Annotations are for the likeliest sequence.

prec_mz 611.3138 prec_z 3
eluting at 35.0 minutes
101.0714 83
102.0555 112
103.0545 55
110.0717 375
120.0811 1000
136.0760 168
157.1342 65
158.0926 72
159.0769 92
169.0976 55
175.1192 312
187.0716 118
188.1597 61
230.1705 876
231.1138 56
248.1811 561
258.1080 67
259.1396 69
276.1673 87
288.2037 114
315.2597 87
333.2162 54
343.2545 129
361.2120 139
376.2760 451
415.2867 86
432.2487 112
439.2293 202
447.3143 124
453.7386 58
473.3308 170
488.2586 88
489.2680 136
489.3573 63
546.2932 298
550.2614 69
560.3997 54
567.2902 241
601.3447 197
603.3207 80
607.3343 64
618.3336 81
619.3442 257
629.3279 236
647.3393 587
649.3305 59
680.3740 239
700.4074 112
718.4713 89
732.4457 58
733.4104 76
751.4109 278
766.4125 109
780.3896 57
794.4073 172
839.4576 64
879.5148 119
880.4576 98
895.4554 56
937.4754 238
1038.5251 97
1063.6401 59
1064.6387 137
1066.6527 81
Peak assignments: 175.1192 is y1 | 276.1673 is y2 | 439.2293 is y3 | 567.2902 is y4 | 680.3740 is y5 | 751.4109 is y6 | 880.4576 is y7 | 937.4754 is y8 | 1038.5251 is y9 | 361.2120 is b1 | 432.2487 is b2 | 489.2680 is b3 | 546.2932 is b4 | 647.3393 is b5 | 794.4073 is b6 | 895.4554 is b7 | 158.0926 is y1-NH3 | 259.1396 is y2-NH3 | 550.2614 is y4-NH3 | 629.3279 is b5-H2O | 333.2162 is a1 | 619.3442 is a5 | 766.4125 is a6 | 159.0769 is internal-GT | 187.0716 is internal-GE | 258.1080 is internal-GEA | 101.0714 is imm Q | 102.0555 is imm E | 120.0811 is imm F | 136.0760 is imm Y | 230.1705 is intact tag
Likeliest peptide: [+229.1629]-MAGGTFTGEALQYTR, 0.99
Modifications: a TMT 6/10/11-plex tag on the N-terminus; Molecular formula: C77[13C]4H127N20[15N]O25S; Error: +3.2 ppm; Backbone bonds with an ion: 14 of 14; Protein: Collagen alpha-1(VI) chain (COL6A1, P12109); Location: 697-711

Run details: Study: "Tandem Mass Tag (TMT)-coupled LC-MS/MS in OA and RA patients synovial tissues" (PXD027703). Taxon: Homo sapiens. The sample: run type: fraction series; material: synovial tissue; mixed groups: rheumatoid arthritis pools and osteoarthritis pools; extract: high pH reversed-phase peptide fraction. Protease for the digest: trypsin. Acquisition: HCD on Q Exactive.